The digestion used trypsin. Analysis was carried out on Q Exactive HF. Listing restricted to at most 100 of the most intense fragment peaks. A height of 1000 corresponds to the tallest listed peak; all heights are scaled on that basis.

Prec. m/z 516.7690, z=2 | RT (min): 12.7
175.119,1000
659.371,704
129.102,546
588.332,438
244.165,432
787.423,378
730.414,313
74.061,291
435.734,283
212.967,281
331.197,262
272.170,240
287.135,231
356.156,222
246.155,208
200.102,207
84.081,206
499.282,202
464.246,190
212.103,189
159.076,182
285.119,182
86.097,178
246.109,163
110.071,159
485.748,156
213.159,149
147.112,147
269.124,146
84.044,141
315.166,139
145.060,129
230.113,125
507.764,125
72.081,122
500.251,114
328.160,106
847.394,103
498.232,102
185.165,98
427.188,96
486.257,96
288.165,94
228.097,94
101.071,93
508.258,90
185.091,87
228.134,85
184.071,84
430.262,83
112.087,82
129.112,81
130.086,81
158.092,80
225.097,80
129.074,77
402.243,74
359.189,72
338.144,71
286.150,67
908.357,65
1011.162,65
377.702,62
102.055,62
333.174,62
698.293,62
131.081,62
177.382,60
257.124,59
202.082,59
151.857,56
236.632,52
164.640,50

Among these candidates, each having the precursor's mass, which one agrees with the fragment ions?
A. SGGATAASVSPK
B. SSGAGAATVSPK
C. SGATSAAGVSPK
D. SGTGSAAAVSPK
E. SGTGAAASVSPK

Select E (SGTGAAASVSPK). b and y ions that find a matching peak: 8 for A, 5 for B, 5 for C, 8 for D and 10 for E.

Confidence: very strong
Assigned peaks: {"imm. V": 72.081, "imm. T": 74.061, "imm. K-NH3": 84.081, "y1-H2O+": 129.102, "y1-NH3+": 130.086, "internal GT-CO": 131.081, "b2+": 145.060, "y1+": 147.112, "internal GT": 159.076, "internal SP": 185.091, "internal GAA": 200.102, "internal TGA-H2O": 212.103, "b3-H2O+": 228.097, "internal TGA": 230.113, "y2+": 244.165, "b3+": 246.109, "b4-H2O+": 285.119, "internal GTGA": 287.135, "y3+": 331.197, "b5-H2O+": 356.156, "b6-H2O+": 427.188, "y4+": 430.262, "y10-H2O++": 435.734, "y11-H2O++": 464.246, "b7-H2O+": 498.232, "y5-H2O+": 499.282, "prec-H2O++": 507.764, "prec-NH3++": 508.258, "y6+": 588.332, "y7+": 659.371, "y8+": 730.414, "y9+": 787.423}